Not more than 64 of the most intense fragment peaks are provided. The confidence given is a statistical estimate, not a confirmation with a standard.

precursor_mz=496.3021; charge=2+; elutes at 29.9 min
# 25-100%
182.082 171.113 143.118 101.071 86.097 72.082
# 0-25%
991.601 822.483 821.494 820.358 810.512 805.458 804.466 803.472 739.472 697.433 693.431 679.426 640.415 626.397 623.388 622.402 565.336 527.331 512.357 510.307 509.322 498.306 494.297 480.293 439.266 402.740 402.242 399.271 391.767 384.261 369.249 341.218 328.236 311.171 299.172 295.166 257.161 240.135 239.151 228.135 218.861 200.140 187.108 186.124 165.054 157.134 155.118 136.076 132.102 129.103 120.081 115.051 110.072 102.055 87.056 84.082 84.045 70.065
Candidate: AVQKAKALY - 99%
PTMs: none
Formula: C46H78N12O12
Mass error: +3.5 ppm
Protein: Neprilysin (MME, P08473)
Position in protein: 132-140
Taxon: Homo sapiens
Measured neutral mass: 990.590 Da
Residues whose order the peaks leave open: A1-V2
Identified fragments: imm. V = 72.08; imm. Q-NH3 = 84.05; imm. K-NH3 = 84.08; imm. L/I = 86.10; imm. Q = 101.07; imm. Y = 136.08; a2 = 143.12; b2 = 171.11; y1 = 182.08; internal-KA = 200.14; internal-VQ = 228.14; internal-QK = 257.16; y2 = 295.17; b3 = 299.17; internal-KAK = 328.24; internal-AKAL = 384.26; internal-KAKA = 399.27; y7-NH3++ = 402.74; b5-H2O = 480.29; y4 = 494.30; b5 = 498.31; y5 = 565.34; b6 = 626.40; b7-H2O = 679.43; y6 = 693.43; b7 = 697.43; y7-NH3 = 804.47; b8 = 810.51; y7 = 821.49; prec = 991.60

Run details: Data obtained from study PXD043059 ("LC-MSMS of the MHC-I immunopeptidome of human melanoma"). Biological source: Homo sapiens. The peptides were not produced by a protease digestion step. The peptides were measured on orbitrap.